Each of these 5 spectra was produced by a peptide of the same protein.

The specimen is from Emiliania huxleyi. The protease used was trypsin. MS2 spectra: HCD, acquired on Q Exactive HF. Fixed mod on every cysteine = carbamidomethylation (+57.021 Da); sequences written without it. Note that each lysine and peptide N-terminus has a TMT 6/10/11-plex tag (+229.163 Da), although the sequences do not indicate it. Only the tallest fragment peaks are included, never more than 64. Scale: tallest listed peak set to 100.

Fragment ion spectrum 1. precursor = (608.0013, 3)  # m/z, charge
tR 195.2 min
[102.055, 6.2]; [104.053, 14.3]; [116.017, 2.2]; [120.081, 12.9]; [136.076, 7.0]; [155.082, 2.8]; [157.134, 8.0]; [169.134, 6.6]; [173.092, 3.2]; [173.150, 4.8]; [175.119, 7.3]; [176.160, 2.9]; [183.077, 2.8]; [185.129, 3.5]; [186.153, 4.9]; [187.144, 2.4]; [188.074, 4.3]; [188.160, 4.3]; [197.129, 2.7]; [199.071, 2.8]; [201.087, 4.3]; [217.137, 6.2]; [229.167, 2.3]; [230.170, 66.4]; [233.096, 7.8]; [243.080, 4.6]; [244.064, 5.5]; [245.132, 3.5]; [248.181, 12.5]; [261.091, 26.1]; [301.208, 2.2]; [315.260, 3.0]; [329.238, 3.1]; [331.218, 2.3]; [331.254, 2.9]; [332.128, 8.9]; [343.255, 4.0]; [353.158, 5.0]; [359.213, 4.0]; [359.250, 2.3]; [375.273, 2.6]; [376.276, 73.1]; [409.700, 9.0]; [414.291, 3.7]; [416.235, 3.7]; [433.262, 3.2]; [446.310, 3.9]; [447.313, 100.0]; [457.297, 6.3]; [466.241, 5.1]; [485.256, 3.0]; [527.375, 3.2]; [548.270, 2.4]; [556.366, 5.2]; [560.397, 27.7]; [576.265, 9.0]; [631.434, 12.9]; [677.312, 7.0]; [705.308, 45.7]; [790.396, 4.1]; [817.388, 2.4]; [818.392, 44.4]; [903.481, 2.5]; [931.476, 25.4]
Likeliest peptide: EGCELIMEAIAK, 99%
Assignments: imm. E at 102.055; imm. M at 104.053; int AI-CO at 157.134; int EA-CO at 173.092; int EA-H2O at 183.077; int AI at 185.129; int EA at 201.087; int IM-CO at 217.137; whole tag at 230.170; int ME-CO at 233.096; int ME-H2O at 243.080; int IM at 245.132; int ME at 261.091; a(1) at 331.218; int MEA at 332.128; b(1) at 359.213; y(1)-NH3 at 359.250; y(1) at 376.276; b(2) at 416.235; y(2) at 447.313; a(3) at 548.270; y(3) at 560.397; b(3) at 576.265; y(4) at 631.434; a(4) at 677.312; b(4) at 705.308; a(5) at 790.396; b(5) at 818.392; a(6) at 903.481; b(6) at 931.476

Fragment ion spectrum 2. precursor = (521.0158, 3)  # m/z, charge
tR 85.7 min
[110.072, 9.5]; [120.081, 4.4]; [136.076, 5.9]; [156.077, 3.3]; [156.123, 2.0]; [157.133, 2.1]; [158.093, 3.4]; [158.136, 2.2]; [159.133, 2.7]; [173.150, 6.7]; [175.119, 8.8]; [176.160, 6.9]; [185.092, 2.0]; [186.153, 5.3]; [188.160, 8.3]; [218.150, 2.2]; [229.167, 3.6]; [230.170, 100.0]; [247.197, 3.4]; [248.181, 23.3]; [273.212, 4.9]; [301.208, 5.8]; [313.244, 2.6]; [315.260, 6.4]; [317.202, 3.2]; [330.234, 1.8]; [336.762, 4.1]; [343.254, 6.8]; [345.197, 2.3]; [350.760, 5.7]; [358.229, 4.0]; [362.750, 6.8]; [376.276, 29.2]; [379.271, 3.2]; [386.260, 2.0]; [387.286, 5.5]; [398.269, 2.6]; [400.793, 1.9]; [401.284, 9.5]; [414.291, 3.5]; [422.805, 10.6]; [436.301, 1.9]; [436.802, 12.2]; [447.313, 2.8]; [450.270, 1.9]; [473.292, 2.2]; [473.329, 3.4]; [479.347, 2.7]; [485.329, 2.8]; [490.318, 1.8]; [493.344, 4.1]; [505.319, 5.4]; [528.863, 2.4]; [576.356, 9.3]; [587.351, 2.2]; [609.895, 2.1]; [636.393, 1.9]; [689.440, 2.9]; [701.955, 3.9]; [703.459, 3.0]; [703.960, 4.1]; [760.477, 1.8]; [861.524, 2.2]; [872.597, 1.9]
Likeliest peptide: IKTAIAEK, 99%
Assignments: whole tag at 230.170; a(1) at 315.260; b(1) at 343.254; b(2) 2+ at 350.760; y(1) at 376.276; b(3) 2+ at 401.284; b(4) 2+ at 436.802; b(5) 2+ at 493.344; y(2) at 505.319; b(6) 2+ at 528.863; y(3) at 576.356; y(7) 2+ at 609.895; y(4) at 689.440; y(5) at 760.477; y(6) at 861.524; b(4) at 872.597

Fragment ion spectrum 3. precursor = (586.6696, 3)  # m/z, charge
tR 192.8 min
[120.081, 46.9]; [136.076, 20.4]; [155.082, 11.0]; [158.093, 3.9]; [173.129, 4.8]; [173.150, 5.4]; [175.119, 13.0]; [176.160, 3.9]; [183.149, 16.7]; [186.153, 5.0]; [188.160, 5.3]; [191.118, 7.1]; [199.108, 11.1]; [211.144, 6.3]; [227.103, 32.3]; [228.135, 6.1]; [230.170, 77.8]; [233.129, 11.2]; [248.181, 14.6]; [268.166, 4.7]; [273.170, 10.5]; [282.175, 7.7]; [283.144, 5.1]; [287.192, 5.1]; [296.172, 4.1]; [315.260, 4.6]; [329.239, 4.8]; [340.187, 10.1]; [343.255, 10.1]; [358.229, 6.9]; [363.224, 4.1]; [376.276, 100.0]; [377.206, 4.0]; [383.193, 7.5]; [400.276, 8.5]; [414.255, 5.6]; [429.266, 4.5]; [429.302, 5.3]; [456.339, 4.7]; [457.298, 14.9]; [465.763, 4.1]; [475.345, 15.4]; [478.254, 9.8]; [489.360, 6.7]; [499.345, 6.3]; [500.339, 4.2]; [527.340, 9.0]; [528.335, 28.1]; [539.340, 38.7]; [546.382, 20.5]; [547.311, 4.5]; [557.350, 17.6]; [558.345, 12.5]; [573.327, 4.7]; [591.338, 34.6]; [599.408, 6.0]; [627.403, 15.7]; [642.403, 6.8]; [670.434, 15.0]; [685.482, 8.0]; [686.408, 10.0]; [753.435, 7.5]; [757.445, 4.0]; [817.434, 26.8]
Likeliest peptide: M[Oxidation]TIPELAAFYK, 99%
Assignments: imm. F at 120.081; imm. Y at 136.076; whole tag at 230.170; int IPE at 340.187; y(1) at 376.276; b(1) at 377.206; b(2)-CH4SO at 414.255; b(2) at 478.254; b(3)-CH4SO at 527.340; y(2) at 539.340; b(3)-H2O at 573.327; b(3) at 591.338; y(3) at 686.408; b(5)-CH4SO at 753.435; y(4) at 757.445; b(5) at 817.434

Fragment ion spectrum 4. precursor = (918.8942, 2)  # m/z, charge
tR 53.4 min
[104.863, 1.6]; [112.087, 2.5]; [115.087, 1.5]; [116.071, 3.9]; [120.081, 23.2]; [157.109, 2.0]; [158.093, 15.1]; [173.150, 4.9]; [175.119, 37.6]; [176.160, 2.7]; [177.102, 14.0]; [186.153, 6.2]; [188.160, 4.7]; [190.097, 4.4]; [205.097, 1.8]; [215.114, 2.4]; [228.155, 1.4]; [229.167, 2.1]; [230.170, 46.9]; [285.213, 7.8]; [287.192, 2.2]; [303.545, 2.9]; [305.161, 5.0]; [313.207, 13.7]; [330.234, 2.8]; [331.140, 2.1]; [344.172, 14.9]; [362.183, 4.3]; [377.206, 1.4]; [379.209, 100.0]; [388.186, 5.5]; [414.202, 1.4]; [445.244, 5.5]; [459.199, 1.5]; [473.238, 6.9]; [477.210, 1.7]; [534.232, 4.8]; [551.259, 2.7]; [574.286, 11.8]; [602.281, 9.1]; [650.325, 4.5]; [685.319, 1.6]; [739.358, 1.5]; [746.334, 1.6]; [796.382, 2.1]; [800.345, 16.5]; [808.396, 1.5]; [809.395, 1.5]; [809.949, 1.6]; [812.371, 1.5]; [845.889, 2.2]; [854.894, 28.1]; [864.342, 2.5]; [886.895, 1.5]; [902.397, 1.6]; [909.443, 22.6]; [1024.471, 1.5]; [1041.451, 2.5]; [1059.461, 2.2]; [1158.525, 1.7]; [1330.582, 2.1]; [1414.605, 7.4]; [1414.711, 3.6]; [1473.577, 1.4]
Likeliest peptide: M[Oxidation]CEM[Oxidation]DTGTVGDGFR, 99%
Assignments: imm. R-NH3 at 112.087; imm. F at 120.081; y(1)-H2O at 157.109; y(1)-NH3 at 158.093; y(1) at 175.119; int GF-CO at 177.102; int GF at 205.097; whole tag at 230.170; y(2)-NH3 at 305.161; y(3)-NH3 at 362.183; b(1) at 377.206; y(3) at 379.209; b(2)-CH4SO at 473.238; y(4)-NH3 at 477.210; y(5)-NH3 at 534.232; y(5) at 551.259; b(3)-CH4SO at 602.281; y(6) at 650.325; y(8) at 808.396; y(8) 13C at 809.395; b(5)-CH4SO at 864.342; precursor-CH4SO 2+ at 886.895; y(9) at 909.443; y(10) at 1024.471

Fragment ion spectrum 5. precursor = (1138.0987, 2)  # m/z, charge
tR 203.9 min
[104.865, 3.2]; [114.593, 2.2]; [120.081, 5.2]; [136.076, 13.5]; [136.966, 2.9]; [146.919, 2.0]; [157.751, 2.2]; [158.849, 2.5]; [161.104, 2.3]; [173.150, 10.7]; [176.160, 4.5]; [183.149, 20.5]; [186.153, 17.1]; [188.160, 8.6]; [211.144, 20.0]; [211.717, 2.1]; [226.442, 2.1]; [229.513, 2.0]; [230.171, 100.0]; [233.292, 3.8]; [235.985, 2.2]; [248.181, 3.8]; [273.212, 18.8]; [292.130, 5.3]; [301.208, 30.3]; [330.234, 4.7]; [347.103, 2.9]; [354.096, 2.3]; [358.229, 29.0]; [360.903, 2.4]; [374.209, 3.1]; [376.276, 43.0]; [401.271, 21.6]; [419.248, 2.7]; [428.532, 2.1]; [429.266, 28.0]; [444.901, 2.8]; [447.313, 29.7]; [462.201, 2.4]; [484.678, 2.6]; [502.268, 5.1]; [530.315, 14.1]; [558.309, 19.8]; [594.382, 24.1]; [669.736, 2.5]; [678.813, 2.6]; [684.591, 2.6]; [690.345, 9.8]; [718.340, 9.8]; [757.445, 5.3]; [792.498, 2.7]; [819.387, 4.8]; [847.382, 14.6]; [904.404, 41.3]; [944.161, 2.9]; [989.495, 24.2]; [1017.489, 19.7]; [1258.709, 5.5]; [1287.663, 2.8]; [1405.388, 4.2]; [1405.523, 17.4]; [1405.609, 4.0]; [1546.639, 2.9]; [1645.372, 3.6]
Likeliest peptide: AGAECEGIPLYQYFAK, 99%
Assignments: imm. F at 120.081; imm. Y at 136.076; int IP-CO at 183.149; int IP at 211.144; whole tag at 230.171; a(1) at 273.212; int YQ at 292.130; b(1) at 301.208; a(2) at 330.234; int CEG at 347.103; b(2) at 358.229; int PLY at 374.209; y(1) at 376.276; a(3) at 401.271; b(3) at 429.266; y(2) at 447.313; int PLYQ at 502.268; a(4) at 530.315; b(4) at 558.309; y(3) at 594.382; a(5) at 690.345; b(5) at 718.340; y(4) at 757.445; a(6) at 819.387; b(6) at 847.382; b(7) at 904.404; a(8) at 989.495; b(8) at 1017.489; y(8) at 1258.709

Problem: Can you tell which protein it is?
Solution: phosphopyruvate hydratase (ENO1, R1ELY8).

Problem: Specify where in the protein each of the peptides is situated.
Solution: MCEMDTGTVGDGFR (110-123), AGAECEGIPLYQYFAK (143-158), EGCELIMEAIAK (243-254), MTIPELAAFYK (305-315), IKTAIAEK (364-371).

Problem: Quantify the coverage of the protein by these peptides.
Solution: 13% (61 of 478 residues).